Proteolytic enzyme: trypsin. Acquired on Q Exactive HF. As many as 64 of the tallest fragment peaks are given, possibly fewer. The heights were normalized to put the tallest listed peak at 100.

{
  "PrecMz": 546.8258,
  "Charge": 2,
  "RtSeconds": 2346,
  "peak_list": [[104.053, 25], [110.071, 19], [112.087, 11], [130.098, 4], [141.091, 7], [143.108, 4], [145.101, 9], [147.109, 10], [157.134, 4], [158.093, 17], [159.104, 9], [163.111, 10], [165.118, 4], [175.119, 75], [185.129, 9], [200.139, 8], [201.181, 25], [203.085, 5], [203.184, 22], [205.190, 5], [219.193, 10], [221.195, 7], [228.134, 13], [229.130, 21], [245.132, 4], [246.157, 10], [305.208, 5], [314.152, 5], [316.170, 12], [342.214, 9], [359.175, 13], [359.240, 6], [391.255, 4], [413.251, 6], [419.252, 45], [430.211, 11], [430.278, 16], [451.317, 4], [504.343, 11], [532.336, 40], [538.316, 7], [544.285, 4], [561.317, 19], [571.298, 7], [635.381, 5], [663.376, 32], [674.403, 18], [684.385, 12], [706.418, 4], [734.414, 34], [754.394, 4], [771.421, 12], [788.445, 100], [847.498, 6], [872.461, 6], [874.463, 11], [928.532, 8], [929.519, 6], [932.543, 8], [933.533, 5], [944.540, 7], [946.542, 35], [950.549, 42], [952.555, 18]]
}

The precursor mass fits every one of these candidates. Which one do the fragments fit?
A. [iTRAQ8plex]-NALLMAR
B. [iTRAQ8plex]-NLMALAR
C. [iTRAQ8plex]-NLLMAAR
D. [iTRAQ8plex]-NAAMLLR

Pick B, [iTRAQ8plex]-NLMALAR. For the b and y ions, the match counts are 5 for A, 11 for B, 7 for C and 4 for D.

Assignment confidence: 0.99
Annotation: 104.053 Imm-M; 112.087 Imm-R-NH3; 157.134 internal AL-CO; 158.093 y1-NH3; 175.119 y1; 185.129 internal AL; 203.085 internal MA; 229.130 y2-NH3; 245.132 internal LM; 246.157 y2; 316.170 internal LMA; 342.214 y3-NH3; 359.240 y3; 391.255 a1; 413.251 y4-NH3; 419.252 b1; 430.278 y4; 504.343 a2; 532.336 b2; 538.316 precursor-NH3++; 544.285 y5-NH3; 561.317 y5; 635.381 a3; 663.376 b3; 674.403 y6; 706.418 a4; 734.414 b4; 847.498 b5